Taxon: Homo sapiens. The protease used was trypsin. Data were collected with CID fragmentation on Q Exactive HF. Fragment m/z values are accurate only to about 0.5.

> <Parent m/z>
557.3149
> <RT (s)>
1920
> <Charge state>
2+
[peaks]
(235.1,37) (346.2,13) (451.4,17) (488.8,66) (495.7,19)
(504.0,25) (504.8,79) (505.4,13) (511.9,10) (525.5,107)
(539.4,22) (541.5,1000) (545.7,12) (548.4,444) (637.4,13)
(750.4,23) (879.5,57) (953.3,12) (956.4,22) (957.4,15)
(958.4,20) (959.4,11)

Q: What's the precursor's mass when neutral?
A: Multiplying (m/z − 1.00728) by 2 gives a neutral mass of 1112.615 Da.

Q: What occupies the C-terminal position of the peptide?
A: Lysine [K].

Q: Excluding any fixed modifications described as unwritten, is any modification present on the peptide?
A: Yes, list a TMTpro tag on K7.

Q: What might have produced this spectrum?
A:
1. HPELADK(+304.21) - confident

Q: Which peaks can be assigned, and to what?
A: 235.1 [b2]; 346.2 [b3-H2O]; 451.4 [y1]; 488.8 [y6++]; 637.4 [y3]; 750.4 [y4]; 879.5 [y5]